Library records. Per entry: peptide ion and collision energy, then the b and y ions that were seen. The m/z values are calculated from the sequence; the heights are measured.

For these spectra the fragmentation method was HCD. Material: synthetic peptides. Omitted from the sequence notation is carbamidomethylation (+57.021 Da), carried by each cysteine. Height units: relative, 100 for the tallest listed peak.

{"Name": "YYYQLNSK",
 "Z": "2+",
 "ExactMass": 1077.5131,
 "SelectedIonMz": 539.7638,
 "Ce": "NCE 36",
 "mzs": [752.39, 461.27, 348.19, 234.14, 327.13, 589.33, 915.46, 147.11],
 "intensities": [100.0, 93.3, 80.0, 46.7, 40.0, 33.3, 26.7, 13.3],
 "assignment": ["y6", "y4", "y3", "y2", "b2", "y5", "y7", "y1"]}

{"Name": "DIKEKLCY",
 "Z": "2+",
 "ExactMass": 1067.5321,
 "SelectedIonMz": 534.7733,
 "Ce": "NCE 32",
 "mzs": [840.43, 420.72, 712.33, 342.11, 477.26, 583.29, 182.08, 229.12, 486.26, 727.43, 455.20, 444.24, 614.35, 357.21, 364.22, 887.47],
 "intensities": [100.0, 80.0, 66.0, 46.0, 45.0, 24.0, 20.0, 13.0, 12.0, 11.0, 10.0, 9.0, 8.0, 3.0, 3.0, 3.0],
 "assignment": ["y6", "y6^2+", "y5", "y2", "y7^2+", "y4", "y1", "b2", "b4", "b6", "y3", "b7^2+", "b5", "b3", "b6^2+", "b7"]}

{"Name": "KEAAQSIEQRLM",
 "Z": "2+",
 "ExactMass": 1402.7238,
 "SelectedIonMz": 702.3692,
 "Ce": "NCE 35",
 "mzs": [876.46, 1146.59, 547.30, 1004.52, 1075.56, 676.34, 1275.64, 329.18, 258.14, 789.43, 571.30, 400.22, 419.24, 528.28, 627.84, 615.31, 728.39, 857.44, 150.06, 263.14, 493.25, 985.49],
 "intensities": [100.0, 95.6, 78.3, 54.4, 54.4, 50.0, 47.8, 39.1, 37.0, 34.8, 28.3, 26.1, 19.6, 13.0, 10.9, 8.7, 8.7, 8.7, 6.5, 6.5, 6.5, 2.2],
 "assignment": ["y7", "y10", "y4", "y8", "y9", "y5", "y11", "b3", "b2", "y6", "b10^2+", "b4", "y3", "b5", "b11^2+", "b6", "b7", "b8", "y1", "y2", "b9^2+", "b9"]}

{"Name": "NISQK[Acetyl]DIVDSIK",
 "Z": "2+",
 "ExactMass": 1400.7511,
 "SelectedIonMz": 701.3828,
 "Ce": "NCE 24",
 "mzs": [1174.63, 587.82, 228.13, 959.54, 789.44, 1087.60, 462.26, 561.32, 644.36, 147.11, 544.30, 315.17, 613.33, 674.41, 347.23, 841.44, 940.51],
 "intensities": [100.0, 55.0, 34.0, 21.0, 19.0, 15.0, 9.0, 9.0, 7.0, 6.0, 6.0, 5.0, 5.0, 4.0, 3.0, 3.0, 1.0],
 "assignment": ["y10", "y10^2+", "b2", "y8", "y7", "y9", "y4", "y5", "y11^2+", "y1", "y9^2+", "b3", "b5", "y6", "y3", "b7", "b8"]}

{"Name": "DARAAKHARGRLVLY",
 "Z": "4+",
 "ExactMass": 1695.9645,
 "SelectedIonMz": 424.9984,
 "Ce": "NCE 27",
 "mzs": [505.97, 542.82, 182.08, 362.22, 468.28, 474.29, 485.25, 527.99, 606.87, 613.34, 435.25, 504.31],
 "intensities": [100.0, 60.0, 45.0, 40.0, 40.0, 20.0, 20.0, 10.0, 10.0, 10.0, 5.0, 5.0],
 "assignment": ["b14^3+", "y9^2+", "y1", "y9^3+", "b13^3+", "y8^2+", "b5", "y14^3+", "y10^2+", "b6", "b12^3+", "y13^3+"]}

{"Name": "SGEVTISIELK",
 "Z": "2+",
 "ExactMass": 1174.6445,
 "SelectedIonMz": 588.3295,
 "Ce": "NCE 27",
 "mzs": [803.49, 274.10, 902.56, 589.36, 702.44, 145.06, 373.17, 474.22, 260.20, 389.24, 502.32, 1031.60, 147.11, 451.78, 587.30, 1088.62],
 "intensities": [100.0, 75.0, 43.0, 42.0, 35.0, 20.0, 18.0, 8.0, 7.0, 7.0, 6.0, 5.0, 4.0, 2.0, 2.0, 2.0],
 "assignment": ["y7", "b3", "y8", "y5", "y6", "b2", "b4", "b5", "y2", "y3", "y4", "y9", "y1", "y8^2+", "b6", "y10"]}

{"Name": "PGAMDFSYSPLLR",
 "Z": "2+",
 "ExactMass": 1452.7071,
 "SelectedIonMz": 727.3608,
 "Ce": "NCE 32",
 "mzs": [982.54, 226.12, 835.47, 1097.56, 155.08, 472.19, 1356.66, 288.20, 1228.60, 748.44, 175.12, 585.37, 498.34, 1299.64, 357.16, 619.25, 869.35, 1166.52],
 "intensities": [100.0, 93.0, 90.0, 85.0, 55.0, 47.0, 47.0, 43.0, 43.0, 40.0, 34.0, 31.0, 24.0, 24.0, 17.0, 5.0, 3.0, 3.0],
 "assignment": ["y8", "b3", "y7", "y9", "b2", "b5", "y12", "y2", "y10", "y6", "y1", "y5", "y4", "y11", "b4", "b6", "b8", "b11"]}

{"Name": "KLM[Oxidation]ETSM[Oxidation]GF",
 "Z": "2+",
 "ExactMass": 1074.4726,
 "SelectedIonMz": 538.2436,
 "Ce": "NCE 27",
 "mzs": [223.11, 853.38, 166.09, 910.40, 706.34, 370.14, 619.31, 389.22, 457.18, 518.26, 455.70, 558.22, 427.19, 687.27, 834.30, 242.19],
 "intensities": [100.0, 68.0, 61.0, 55.0, 23.0, 20.0, 20.0, 17.0, 10.0, 10.0, 8.0, 7.0, 6.0, 5.0, 4.0, 3.0],
 "assignment": ["y2", "b7", "y1", "b8", "b6", "y3", "b5", "b3", "y4", "b4", "b8^2+", "y5", "b7^2+", "y6", "y7", "b2"]}

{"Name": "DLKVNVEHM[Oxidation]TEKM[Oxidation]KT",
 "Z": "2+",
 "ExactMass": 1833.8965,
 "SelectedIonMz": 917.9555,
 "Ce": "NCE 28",
 "mzs": [858.43, 860.44, 456.28, 803.90, 395.20, 248.16, 523.29, 570.32, 720.86, 739.85, 900.42, 1037.48, 1166.52, 357.21, 669.39, 753.38, 798.44, 935.49, 1312.62, 1379.63, 1440.72, 652.33, 1082.53],
 "intensities": [100.0, 33.3, 29.2, 25.0, 16.7, 12.5, 12.5, 12.5, 12.5, 12.5, 12.5, 12.5, 12.5, 8.3, 8.3, 8.3, 8.3, 8.3, 8.3, 8.3, 8.3, 4.2, 4.2],
 "assignment": ["b14^2+", "y14^2+", "b4", "y13^2+", "y3", "y2", "y4", "b5", "b12^2+", "y12^2+", "y7", "y8", "y9", "b3", "b6", "y6", "b7", "b8", "b11", "y11", "b12", "y5", "b9"]}

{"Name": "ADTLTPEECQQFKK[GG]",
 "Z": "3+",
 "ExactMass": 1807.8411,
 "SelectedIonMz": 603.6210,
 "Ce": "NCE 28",
 "mzs": [654.31, 704.83, 288.12, 187.07, 536.32, 1307.60, 664.38, 952.47, 389.25, 811.90, 1081.51, 502.25, 761.37, 792.44, 1210.55, 401.20, 476.74, 605.78, 869.41, 541.26, 1408.65],
 "intensities": [100.0, 60.0, 14.0, 12.0, 12.0, 11.0, 8.0, 8.0, 7.0, 7.0, 7.0, 5.0, 5.0, 5.0, 4.0, 3.0, 2.0, 2.0, 2.0, 1.0, 1.0],
 "assignment": ["y9^2+", "y10^2+", "b3", "b2", "y3", "y9", "y4", "y6", "y2", "y12^2+", "y7", "b5", "y11^2+", "y5", "y8", "b4", "y6^2+", "y8^2+", "y13^2+", "y7^2+", "y10"]}

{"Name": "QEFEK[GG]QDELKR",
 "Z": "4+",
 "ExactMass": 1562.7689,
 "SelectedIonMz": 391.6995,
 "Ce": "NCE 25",
 "mzs": [394.72, 208.65, 436.23, 387.21, 330.69, 515.79, 175.12, 660.37, 416.30, 303.21, 344.19, 580.31, 545.34, 273.17, 788.43, 258.11, 653.84],
 "intensities": [100.0, 71.0, 60.0, 58.0, 51.0, 49.0, 38.0, 38.0, 37.0, 35.0, 31.0, 29.0, 19.0, 18.0, 17.0, 16.0, 11.0],
 "assignment": ["y6^2+", "y3^2+", "y9^3+", "y8^3+", "y5^2+", "y7^2+", "y1", "y5", "y3", "y2", "y7^3+", "y8^2+", "y4", "y4^2+", "y6", "b2", "y9^2+"]}